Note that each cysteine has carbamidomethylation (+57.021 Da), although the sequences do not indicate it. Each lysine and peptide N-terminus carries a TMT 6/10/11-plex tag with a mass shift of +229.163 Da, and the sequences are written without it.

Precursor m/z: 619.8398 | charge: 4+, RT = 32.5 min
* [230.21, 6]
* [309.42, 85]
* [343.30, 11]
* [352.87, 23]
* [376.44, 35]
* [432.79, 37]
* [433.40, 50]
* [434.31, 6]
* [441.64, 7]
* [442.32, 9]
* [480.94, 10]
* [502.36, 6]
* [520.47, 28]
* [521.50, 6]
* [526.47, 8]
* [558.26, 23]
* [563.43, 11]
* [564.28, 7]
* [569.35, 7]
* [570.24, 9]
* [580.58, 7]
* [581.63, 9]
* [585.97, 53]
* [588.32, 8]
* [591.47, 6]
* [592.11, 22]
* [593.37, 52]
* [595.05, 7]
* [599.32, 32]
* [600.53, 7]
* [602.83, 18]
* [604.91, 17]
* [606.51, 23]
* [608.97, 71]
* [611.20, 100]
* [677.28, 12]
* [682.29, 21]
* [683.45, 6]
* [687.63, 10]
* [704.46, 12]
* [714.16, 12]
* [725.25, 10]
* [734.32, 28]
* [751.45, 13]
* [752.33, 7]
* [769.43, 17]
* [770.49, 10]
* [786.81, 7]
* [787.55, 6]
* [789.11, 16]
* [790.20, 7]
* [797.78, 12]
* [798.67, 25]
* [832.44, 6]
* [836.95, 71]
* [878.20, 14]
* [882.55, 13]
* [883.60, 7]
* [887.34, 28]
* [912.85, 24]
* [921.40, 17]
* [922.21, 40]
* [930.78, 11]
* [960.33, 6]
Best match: IPEISIQDM[Oxidation]TAQVTSPSGK (confidence 0.99)
Formula: C101[13C]8H184N24[15N]2O36S
Cleavages seen: 12 of 18
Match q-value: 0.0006
Protein match: Filamin-A (FLNA, P21333)
Residues: 2166-2184
Organism: Homo sapiens
Neutral mass: 2475.330 Da
Order taken from the database: P2-E3, I4-S5, D8-M9, A11-T14
Fragment annotation: 309.42 y4^2; 343.30 b1; 352.87 y5^2; 376.44 y1; 433.40 y2; 434.31 y2 13C; 502.36 y3-H2O; 520.47 y3; 521.50 y3 13C; 569.35 b3; 602.83 y10^2; 687.63 b10^2; 704.46 y5; 714.16 b11-H2O^2; 734.32 y12^2; 751.45 b5-H2O; 752.33 b5-H2O 13C; 769.43 b5; 770.49 b5 13C; 878.20 b14-H2O^2; 882.55 b6; 883.60 b6 13C; 887.34 b14^2; 930.78 b15^2

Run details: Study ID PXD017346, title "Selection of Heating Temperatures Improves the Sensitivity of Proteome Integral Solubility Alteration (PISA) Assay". The biological material was derived from Homo sapiens. Recorded for this sample: material: cell line lysate. Enzymatic digestion was performed using trypsin. Acquisition details: instrument Orbitrap Fusion, fragmentation CID. Fragments were measured at unit resolution, so match them within 0.5 m/z.